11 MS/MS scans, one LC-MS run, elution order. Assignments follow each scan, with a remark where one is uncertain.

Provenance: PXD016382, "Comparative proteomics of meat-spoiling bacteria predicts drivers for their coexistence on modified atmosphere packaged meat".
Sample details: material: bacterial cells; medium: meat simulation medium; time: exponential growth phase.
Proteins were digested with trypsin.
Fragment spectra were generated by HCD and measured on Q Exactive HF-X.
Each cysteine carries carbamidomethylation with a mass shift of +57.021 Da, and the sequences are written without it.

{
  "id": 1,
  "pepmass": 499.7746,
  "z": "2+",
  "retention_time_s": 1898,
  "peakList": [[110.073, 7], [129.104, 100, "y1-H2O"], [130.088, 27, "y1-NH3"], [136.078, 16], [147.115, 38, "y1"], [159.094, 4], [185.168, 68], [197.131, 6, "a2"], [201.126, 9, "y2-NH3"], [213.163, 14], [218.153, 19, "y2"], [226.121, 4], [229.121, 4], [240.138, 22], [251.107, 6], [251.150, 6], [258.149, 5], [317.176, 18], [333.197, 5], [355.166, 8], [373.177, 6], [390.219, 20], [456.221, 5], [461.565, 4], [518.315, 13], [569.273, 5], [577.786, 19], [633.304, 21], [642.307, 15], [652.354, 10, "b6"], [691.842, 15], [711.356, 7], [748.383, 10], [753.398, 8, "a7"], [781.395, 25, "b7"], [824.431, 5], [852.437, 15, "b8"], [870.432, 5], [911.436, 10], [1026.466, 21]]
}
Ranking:
- (pyro)-QIGVRDEAK (prob. 90%)
Share of listed intensity explained: 41%
Likely also present: LVEKDYDDKGWK (3+, m/z 499.26): b2 at 213.163; y2 at 333.197; y3 at 390.219; y4 at 518.315; y7 at 911.436; y8 at 1026.466

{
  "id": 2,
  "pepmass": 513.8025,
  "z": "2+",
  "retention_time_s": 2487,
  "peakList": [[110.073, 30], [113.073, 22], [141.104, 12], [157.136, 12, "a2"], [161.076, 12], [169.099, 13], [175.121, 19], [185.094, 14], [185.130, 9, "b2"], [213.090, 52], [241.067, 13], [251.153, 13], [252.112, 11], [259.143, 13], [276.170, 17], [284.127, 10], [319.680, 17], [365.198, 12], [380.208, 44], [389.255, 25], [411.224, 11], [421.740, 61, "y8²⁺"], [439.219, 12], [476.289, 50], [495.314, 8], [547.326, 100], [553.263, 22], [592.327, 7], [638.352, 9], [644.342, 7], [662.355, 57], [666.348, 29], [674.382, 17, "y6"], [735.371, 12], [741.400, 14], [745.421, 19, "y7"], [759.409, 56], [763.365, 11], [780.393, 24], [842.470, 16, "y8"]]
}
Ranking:
- IAPALEDVAK (prob. 90%)
Share of listed intensity explained: 15%
Likely also present: GMLHNLNPDASITR (3+, m/z 513.60): y1 at 175.121; y2 at 276.170; y3 at 389.255; b4 at 439.219; y4 at 476.289; y5 at 547.326; b5 at 553.263; y6 at 662.355; b6 at 666.348; y7 at 759.409; b7 at 780.393

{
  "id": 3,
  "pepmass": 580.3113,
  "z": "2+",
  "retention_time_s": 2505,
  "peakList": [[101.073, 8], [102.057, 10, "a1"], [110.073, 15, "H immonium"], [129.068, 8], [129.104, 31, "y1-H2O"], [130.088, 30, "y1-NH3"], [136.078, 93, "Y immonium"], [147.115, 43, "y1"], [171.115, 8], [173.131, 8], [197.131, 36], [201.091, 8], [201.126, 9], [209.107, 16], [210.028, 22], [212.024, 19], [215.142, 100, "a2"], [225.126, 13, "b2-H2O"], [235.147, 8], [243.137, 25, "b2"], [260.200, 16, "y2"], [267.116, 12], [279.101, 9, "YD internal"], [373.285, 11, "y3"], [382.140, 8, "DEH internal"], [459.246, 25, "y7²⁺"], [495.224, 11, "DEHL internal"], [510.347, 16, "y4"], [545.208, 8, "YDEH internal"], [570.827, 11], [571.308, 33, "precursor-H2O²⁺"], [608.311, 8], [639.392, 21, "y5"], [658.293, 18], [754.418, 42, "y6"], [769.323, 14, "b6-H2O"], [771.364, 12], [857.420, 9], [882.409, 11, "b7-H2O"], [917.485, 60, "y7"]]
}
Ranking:
- ELYDEHLLK (prob. 99%)
Share of listed intensity explained: 75%

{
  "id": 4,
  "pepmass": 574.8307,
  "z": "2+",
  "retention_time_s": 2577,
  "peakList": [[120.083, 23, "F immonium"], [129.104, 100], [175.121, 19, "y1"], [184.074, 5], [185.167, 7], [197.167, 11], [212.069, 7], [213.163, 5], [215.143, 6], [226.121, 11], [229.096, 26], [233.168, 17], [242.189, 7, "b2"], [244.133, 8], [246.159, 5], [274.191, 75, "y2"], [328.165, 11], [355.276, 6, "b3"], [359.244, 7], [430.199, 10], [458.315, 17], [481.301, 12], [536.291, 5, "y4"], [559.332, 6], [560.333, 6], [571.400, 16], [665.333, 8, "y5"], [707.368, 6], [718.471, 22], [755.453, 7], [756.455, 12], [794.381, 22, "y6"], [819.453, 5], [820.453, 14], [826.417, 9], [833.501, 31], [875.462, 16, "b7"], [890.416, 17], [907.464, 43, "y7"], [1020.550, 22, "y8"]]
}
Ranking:
- KLIEEFDVR (prob. 90%)
Share of listed intensity explained: 37%

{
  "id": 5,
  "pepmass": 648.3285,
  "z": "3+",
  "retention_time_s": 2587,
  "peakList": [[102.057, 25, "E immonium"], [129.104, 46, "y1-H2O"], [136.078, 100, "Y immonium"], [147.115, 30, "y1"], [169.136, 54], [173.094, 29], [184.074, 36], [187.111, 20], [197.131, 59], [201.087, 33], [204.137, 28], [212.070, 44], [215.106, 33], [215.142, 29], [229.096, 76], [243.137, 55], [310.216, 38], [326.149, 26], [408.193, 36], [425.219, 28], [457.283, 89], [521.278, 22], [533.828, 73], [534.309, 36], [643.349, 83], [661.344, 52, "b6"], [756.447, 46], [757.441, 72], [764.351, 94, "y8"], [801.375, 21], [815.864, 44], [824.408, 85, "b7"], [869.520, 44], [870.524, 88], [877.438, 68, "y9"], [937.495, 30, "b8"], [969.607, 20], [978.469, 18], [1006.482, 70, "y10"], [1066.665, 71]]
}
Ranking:
- KTLSACYIELDDSTGAAK (prob. 90%)
Share of listed intensity explained: 31%
Likely also present: NNPVLIGEPGVGK (2+, m/z 647.37): y2 at 204.137; b2 at 229.096; b3 at 326.149; b4 at 425.219; y5 at 457.283; y7 at 643.349; y9 at 869.520

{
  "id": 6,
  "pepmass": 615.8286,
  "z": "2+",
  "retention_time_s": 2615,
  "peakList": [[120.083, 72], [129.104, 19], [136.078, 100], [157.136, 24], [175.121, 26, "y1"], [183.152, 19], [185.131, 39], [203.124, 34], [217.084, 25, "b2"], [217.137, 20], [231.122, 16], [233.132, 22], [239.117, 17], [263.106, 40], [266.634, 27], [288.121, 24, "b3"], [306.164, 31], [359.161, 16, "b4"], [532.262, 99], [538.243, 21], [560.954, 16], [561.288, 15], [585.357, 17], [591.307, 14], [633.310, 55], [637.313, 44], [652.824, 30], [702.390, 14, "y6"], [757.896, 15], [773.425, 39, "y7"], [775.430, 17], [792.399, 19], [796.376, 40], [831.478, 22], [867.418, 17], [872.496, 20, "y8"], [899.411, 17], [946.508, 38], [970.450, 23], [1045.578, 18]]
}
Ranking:
- SEAAVADEVLAR (prob. 90%)
Share of listed intensity explained: 14%

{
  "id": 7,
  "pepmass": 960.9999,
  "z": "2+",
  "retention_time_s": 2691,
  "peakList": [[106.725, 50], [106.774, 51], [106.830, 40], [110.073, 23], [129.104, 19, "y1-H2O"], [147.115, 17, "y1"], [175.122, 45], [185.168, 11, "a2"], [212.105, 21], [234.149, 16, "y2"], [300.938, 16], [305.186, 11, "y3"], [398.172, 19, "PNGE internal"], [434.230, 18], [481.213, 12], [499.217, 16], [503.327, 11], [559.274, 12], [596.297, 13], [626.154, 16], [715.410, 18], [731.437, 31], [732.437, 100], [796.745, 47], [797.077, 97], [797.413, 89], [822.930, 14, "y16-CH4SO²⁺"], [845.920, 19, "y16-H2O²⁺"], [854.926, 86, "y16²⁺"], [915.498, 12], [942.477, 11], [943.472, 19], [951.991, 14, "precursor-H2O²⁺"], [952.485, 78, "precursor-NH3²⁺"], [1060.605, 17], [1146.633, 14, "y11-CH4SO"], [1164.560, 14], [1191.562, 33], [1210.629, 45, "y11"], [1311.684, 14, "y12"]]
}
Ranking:
- VLPNGETPVM(ox)TGIQYASK (prob. 90%)
Share of listed intensity explained: 31%

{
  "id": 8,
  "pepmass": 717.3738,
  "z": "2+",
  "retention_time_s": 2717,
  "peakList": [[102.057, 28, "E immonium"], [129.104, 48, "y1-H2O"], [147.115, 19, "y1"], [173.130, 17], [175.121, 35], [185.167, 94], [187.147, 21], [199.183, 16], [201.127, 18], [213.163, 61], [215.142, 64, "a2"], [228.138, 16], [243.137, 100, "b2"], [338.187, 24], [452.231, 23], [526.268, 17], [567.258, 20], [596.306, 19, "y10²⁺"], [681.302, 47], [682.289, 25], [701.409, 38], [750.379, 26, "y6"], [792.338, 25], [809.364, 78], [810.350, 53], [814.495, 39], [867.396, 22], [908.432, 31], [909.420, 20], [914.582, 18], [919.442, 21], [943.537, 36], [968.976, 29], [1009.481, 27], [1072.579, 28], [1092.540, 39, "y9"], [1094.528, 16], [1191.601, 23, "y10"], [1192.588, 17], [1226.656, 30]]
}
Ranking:
- IEVDNIVM(ox)EEVK (prob. 90%)
Share of listed intensity explained: 28%
Likely also present: KPYVVNIEEATVQNDNYR (3+, m/z 718.03): y1 at 175.121; y2 at 338.187; y3 at 452.231; y4 at 567.258; y5 at 681.302; b6 at 701.409; y6 at 809.364; b7 at 814.495; y7 at 908.432; b8 at 943.537; y8 at 1009.481; b9 at 1072.579

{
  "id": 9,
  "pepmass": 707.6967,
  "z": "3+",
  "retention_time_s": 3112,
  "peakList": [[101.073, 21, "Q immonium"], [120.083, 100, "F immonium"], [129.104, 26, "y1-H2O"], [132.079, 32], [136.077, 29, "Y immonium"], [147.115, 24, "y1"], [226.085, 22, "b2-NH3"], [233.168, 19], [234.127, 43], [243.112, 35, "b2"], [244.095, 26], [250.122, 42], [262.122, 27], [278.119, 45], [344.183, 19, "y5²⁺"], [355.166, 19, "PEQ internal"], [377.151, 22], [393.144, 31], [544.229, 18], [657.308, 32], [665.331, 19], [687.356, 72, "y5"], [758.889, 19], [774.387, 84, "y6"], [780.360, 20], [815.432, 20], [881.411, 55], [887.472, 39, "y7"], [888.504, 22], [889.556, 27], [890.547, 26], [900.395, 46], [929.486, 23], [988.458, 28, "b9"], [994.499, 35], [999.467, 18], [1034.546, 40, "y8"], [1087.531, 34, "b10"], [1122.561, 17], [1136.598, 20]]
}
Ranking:
- NQTYSHTGVVFLSPEQWK (prob. 90%)
Share of listed intensity explained: 46%
Likely also present: HYNEIQDVQLTDDDFLR (3+, m/z 707.67): b5 at 657.308; y5 at 665.331; y6 at 780.360; y7 at 881.411; b7 at 900.395; y8 at 994.499; b8 at 999.467; y9 at 1122.561

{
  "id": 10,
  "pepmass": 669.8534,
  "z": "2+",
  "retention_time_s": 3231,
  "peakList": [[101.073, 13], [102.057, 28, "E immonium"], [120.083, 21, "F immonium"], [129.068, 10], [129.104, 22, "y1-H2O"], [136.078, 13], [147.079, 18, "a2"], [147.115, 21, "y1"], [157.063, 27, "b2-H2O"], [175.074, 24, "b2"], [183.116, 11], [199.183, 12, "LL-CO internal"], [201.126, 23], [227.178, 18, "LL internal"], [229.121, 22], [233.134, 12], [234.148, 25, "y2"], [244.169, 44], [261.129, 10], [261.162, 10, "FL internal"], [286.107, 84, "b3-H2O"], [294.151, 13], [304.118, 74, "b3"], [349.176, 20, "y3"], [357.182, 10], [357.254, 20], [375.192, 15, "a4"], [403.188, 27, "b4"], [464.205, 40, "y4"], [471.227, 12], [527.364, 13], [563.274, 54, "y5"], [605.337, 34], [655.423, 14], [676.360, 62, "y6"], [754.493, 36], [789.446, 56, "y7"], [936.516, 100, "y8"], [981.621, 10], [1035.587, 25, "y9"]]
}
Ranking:
- SSEVFLLVDDSK (prob. 99%)
Share of listed intensity explained: 71%
Likely also present: LDQNIVQGILPK (2+, m/z 669.40): b2 at 229.121; y2 at 244.169; b3 at 357.182; y3 at 357.254; b4 at 471.227; y5 at 527.364; y6 at 655.423; y7 at 754.493; y9 at 981.621

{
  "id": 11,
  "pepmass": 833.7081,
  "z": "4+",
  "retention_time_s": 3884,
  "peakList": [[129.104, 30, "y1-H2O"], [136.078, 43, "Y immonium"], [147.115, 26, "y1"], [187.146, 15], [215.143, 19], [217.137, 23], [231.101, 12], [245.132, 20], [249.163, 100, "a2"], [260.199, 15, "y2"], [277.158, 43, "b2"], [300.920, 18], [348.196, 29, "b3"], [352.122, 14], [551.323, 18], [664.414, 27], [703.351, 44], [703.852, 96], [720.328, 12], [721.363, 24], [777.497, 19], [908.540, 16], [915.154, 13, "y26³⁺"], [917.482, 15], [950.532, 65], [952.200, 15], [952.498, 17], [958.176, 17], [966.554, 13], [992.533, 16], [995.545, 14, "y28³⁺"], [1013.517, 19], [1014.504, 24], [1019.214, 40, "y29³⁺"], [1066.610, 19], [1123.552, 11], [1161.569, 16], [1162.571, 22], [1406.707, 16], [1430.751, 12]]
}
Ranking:
- YIALQEAAFNHSVVTIDDLEKEIASGSAVIK (prob. 60%)
- other (prob. 40%)